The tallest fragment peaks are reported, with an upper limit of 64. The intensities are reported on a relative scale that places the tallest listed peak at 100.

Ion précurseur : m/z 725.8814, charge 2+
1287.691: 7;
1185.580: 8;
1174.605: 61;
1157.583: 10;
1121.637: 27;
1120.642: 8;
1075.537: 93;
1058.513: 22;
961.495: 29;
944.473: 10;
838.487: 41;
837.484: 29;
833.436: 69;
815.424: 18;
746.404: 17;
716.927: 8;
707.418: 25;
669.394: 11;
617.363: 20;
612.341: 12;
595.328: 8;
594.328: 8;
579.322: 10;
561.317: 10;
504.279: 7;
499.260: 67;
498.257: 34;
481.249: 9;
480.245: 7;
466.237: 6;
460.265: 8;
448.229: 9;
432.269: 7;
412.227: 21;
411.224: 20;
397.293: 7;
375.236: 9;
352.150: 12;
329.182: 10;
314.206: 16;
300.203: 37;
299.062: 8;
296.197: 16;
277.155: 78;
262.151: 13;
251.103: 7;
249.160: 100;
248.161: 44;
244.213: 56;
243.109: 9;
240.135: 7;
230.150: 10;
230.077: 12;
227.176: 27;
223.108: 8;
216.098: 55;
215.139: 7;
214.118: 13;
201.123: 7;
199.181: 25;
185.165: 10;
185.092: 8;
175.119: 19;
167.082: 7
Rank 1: YLVNQSEIEISR
Match confidence: very strong, 99%
Close rivals: none found
Mods: none | Chemical formula: C63H103N17O22 | Theoretical neutral mass: 1449.7464 Da | Precursor mass error: +1.3 ppm | Intensity explained: 44% | Cleavages seen: 11 of 11 | Protein's organism: Entamoeba histolytica | Order taken from the database: none
Fragment matches:
249.160 a2
1075.537 y9
277.155 b2
833.436 y7
1174.605 y10
961.495 y8
1058.513 b9-H2O
617.363 y5
175.119 y1
815.424 y7-H2O
746.404 y6
262.151 y2
214.118 int(VN)
1157.583 y10-NH3
944.473 y8-NH3
243.109 int(NQ)
375.236 y3
481.249 y8++
504.279 y4
1287.691 y11
201.123 int(IS)
Likely also present: TNLPSVPAPISQPK (2+), giving b2 216.098, b3 329.182, y6 669.394, y8 837.484, y11 1120.642

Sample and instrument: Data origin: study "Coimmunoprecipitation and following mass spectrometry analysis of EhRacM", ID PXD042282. Source organism: Entamoeba histolytica HM-1:IMSS. Experimental condition: strain: HM-1:IMSS; material: trophozoites; genotype: HA-EhRacM overexpression; treatment: DSP crosslinking; medium: BIS medium; extract: anti-HA co-immunoprecipitation eluate. Proteins were digested with trypsin. Instrument | Orbitrap Fusion Lumos.